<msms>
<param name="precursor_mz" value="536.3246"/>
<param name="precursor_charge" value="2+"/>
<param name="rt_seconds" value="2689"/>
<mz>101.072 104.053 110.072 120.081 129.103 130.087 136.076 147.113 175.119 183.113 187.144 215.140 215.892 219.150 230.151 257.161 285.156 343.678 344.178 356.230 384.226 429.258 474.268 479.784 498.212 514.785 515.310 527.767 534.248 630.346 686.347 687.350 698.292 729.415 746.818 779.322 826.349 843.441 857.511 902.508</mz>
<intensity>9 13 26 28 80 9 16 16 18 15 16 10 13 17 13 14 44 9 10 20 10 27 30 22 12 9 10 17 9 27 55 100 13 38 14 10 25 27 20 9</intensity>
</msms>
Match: ITKVDAPSLK
Estimated confidence: 0.99
Intensity explained: 30%; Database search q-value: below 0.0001; Protein: Decorin (Dcn, P28654); Residues: 228-237; Organism: Mus musculus
Ions assigned: 129.103 y(1)-H2O | 130.087 y(1)-NH3 | 147.113 y(1) | 187.144 a(2) | 215.140 b(2) | 429.258 y(8)^2 | 479.784 y(9)^2 | 630.346 y(6) | 729.415 y(7) | 857.511 y(8)
Another precursor seems to contribute: GAVGVPDTPTR/2 at m/z 535.29, with 175.119 y(1) | 285.156 b(4) | 384.226 b(5) | 474.268 y(4) | 686.347 y(6)

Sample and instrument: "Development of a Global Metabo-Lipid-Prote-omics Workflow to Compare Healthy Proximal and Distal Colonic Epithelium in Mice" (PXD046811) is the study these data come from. Material from Mus musculus was analysed. Experimental condition: genotype: wild type; health: healthy. Digestion enzyme: trypsin. Mass spectrometer: Q Exactive HF-X. Fragmentation method: HCD.